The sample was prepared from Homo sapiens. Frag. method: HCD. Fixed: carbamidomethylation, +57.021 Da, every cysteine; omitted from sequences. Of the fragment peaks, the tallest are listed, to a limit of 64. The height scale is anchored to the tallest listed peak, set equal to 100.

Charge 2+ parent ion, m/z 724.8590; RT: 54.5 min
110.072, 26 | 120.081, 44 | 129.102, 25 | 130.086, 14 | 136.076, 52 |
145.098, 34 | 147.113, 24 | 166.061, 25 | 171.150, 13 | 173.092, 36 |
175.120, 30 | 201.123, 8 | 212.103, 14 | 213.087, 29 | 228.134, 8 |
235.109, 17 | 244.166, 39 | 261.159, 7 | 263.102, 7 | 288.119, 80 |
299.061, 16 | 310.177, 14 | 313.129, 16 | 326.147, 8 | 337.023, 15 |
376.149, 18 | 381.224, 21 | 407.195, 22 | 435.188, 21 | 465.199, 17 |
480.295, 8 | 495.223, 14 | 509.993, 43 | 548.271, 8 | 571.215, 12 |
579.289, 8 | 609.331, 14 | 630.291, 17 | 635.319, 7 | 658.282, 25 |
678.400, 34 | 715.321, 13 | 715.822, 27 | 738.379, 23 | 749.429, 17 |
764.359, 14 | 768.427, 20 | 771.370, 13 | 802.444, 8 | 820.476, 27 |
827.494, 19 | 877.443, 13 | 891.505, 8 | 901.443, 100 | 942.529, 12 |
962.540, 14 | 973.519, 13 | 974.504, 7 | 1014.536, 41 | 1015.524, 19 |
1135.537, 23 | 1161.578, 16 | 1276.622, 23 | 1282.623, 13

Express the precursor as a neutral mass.
With 1.00728 as the proton mass, (m/z − 1.00728) × 2 = 1447.703 Da.

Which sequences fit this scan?
TADFLYEEVHPK
Probability correct: 99%

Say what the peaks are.
y1	147.113
y2	244.166
y3	381.224
y4	480.295
y5	609.331
y6	738.379
y7	901.443
y10	1276.622
b2	173.092
b3	288.119
b4	435.188
b5	548.271
y1-H2O	129.102
y1-NH3	130.086
a2	145.098
a4	407.195
internal-DF-CO	235.109
internal-FL	261.159
internal-DF	263.102
internal-EEVH	495.223
H immonium	110.072
F immonium	120.081
Y immonium	136.076

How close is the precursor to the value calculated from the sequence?
Expected m/z 724.8564; deviation +3.5 ppm.

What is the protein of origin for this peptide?
Twinfilin-1 (TWF1, Q12792), residues 304 to 315.

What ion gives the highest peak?
Peak m/z 901.443 -> y7: the last 7 residues (YEEVHPK), charge 1+.

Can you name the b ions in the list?
b2, b3, b4 and b5.